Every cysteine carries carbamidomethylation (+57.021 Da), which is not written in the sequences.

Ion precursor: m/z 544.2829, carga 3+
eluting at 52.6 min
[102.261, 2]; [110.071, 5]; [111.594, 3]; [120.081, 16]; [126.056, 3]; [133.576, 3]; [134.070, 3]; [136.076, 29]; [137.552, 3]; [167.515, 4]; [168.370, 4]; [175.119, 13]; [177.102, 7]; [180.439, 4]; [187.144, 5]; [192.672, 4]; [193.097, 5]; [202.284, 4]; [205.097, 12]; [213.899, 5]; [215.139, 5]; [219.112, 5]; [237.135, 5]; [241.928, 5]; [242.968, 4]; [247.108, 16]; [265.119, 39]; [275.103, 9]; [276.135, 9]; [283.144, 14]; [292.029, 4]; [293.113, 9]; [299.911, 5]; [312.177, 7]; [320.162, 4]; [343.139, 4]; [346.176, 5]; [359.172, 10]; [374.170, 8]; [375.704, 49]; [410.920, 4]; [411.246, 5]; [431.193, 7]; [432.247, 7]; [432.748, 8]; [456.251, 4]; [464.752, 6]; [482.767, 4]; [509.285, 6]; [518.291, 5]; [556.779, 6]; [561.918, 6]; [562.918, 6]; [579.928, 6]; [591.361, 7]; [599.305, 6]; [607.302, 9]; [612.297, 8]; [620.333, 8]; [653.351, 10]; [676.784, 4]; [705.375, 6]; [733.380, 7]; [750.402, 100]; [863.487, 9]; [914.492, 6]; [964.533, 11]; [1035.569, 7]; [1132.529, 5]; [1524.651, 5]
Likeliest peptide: EYVGFATLPNQVHR
Posterior probability: 99%
Mods: none
Monoisotopic mass: 1629.8263 Da
Precursor error: +0.3 ppm
Matched intensity: 66%
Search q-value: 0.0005
Organism: Homo sapiens
Observed mass: 1629.827 Da
Stretches of unproven order: E1-Y2, G4-F5, N10-Q11
Marked peaks: H immonium at 110.071, F immonium at 120.081, Y immonium at 136.076, y(1)+ at 175.119, internal-GF-CO at 177.102, internal-TL-CO at 187.144, internal-GF at 205.097, internal-TL at 215.139, internal-FA at 219.112, internal-VH at 237.135, a(2)+ at 265.119, b(2)-H2O+ at 275.103, internal-GFA at 276.135, b(2)+ at 293.113, y(2)+ at 312.177, internal-YVG at 320.162, b(3)-H2O+ at 374.170, y(6)++ at 375.704, y(3)+ at 411.246, b(4)-H2O+ at 431.193, y(7)++ at 432.247, y(8)++ at 482.767, y(9)-H2O++ at 509.285, y(9)++ at 518.291, y(11)++ at 620.333, y(5)+ at 653.351, y(6)-NH3+ at 733.380, y(6)+ at 750.402, y(7)+ at 863.487, y(8)+ at 964.533, y(9)+ at 1035.569

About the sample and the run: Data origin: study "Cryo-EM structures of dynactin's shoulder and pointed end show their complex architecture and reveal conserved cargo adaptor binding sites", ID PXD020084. Sample species: Homo sapiens. The sample: run type: fraction series; material: purified dynactin complex from brain; treatment: BS3 crosslinking; dose: 1.5 mM BS3; time: 2 hours crosslinking at 4 °C; extract: strong cation exchange crosslink enrichment; fraction: SCX fractions 16-17. Proteolysis: trypsin. For these measurements the instrument was Orbitrap Fusion Lumos.